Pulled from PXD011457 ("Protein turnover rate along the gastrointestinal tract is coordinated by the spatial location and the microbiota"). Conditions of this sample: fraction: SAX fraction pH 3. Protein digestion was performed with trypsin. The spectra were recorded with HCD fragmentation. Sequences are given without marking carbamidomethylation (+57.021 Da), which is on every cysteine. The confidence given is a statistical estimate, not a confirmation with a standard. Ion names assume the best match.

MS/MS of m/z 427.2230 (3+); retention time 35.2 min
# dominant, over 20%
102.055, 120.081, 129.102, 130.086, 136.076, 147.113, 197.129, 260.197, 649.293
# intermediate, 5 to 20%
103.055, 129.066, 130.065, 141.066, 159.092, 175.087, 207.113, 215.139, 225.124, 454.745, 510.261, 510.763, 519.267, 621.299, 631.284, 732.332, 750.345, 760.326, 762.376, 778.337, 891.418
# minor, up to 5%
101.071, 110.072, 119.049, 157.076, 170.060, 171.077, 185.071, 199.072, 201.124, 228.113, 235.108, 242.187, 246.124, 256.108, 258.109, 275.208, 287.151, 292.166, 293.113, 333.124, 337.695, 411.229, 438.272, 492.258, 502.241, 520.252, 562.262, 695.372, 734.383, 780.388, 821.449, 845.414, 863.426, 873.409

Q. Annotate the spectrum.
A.
* 147.113 = y1
* 260.197 = y2
* 337.695 = y5^2+
* 821.449 = y6
* 411.229 = y6^2+
* 454.745 = y7^2+
* 519.267 = y8^2+
* 762.376 = b6
* 891.418 = b7
* 129.102 = y1-H2O
* 130.086 = y1-NH3
* 242.187 = y2-H2O
* 510.261 = y8-H2O^2+
* 225.124 = b2-H2O
* 873.409 = b7-H2O
* 102.055 = a1
* 215.139 = a2
* 734.383 = a6
* 863.426 = a7
* 207.113 = internal SF-CO
* 235.108 = internal SF
* 520.252 = internal ESFR
* 562.262 = internal FREE
* 120.081 = imm F
* 510.763 = y8-H2O^2+ iso1

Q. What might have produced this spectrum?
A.
- ELESFREELK, almost certain

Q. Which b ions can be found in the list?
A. b6 and b7.

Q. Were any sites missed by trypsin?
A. The count is 1, after R6.